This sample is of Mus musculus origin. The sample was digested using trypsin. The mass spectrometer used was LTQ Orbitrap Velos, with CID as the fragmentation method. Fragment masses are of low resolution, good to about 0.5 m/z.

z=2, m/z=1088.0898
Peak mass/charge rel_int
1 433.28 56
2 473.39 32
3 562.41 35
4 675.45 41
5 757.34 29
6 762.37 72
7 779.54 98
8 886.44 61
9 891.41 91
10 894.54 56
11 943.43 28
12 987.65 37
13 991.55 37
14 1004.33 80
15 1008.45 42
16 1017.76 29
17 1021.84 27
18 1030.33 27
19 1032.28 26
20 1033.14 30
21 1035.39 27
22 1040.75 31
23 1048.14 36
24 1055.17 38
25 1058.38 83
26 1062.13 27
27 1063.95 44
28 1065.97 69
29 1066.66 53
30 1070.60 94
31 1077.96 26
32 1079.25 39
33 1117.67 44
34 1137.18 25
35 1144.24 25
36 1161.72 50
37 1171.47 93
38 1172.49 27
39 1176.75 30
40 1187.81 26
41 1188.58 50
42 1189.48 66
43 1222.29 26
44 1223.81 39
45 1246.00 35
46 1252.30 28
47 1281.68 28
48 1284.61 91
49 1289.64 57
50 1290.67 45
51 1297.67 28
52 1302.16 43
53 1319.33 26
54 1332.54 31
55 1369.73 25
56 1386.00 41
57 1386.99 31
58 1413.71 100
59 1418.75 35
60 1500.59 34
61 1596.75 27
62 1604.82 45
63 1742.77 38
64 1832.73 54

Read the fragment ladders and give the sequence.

The precursor appears at m/z 1088.0898 with charge 2+; its neutral mass is 2174.165 Da.

We read the y series from the C-terminus, starting from water plus a proton (19.018):
y2 433.28: +414.26 = tentatively C(+125.05) + W, or G + K(+229.16), order unknown
y3 562.41: +129.13 = E
y4 675.45: +113.04 = L/I
y5 762.37: +86.92 = S
y6 891.41: +129.04 = E
y7 1004.33: +112.92 = L/I
y8 1117.67: +113.34 = L/I
y9 1188.58: +70.91 = A
y10 1289.64: +101.06 = T
y11 1418.75: +129.11 = E
y(n) 1604.82: +186.07 = tentatively W, or A + D, or E + G, or S + V, order unknown
y(n) 1832.73: +227.91 = C(+125.05)
Last y ion to MH+: 342.44 = L/I with the terminal +229.16

b series, read from the N-terminus, beginning at a proton (1.007):
b(n) 757.34: +756.33 = a gap (residues unknown)
b(n) 886.44: +129.10 = E
b(n) 1058.38: +171.94 = tentatively A + T, or D + G, order unknown
b(n) 1171.47: +113.09 = L/I
b(n) 1284.61: +113.14 = L/I
b(n) 1413.71: +129.10 = E
b(n) 1500.59: +86.88 = S
b(n) 1742.77: +242.18 = tentatively E + L/I, or N + Q, order unknown
Last b ion to MH+ minus water: 414.39 = tentatively C(+125.05) + W, or G + K(+229.16), order unknown

From these steps alone: (+229.16)-LC(+125.05){186.07}ETALLESLE{414.26}. Leu and Ile weigh the same, so both are written L.

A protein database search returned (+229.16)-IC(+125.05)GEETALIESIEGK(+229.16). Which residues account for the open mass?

Gap 186.07 -> GE (186.064)
Gap 414.26 -> GK(+229.16) (414.279)
Its calculated mass is 2174.155 Da, and the precursor gives 2174.165.

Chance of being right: 99%
Peak annotations:
y2+: 433.28
y3+: 562.41
y4+: 675.45
b4+: 757.34
y5+: 762.37
b5+: 886.44
y6+: 891.41
y7+: 1004.33
a7+: 1030.33
b7+: 1058.38
precursor-H2O++: 1079.25
y8+: 1117.67
b8+: 1171.47
b8+ M+1: 1172.49
y9+: 1188.58
b9+: 1284.61
y10+: 1289.64
y10+ M+1: 1290.67
b10+: 1413.71
y11+: 1418.75
b11+: 1500.59
b12-NH3+: 1596.75
y13+: 1604.82
b13+: 1742.77
y14+: 1832.73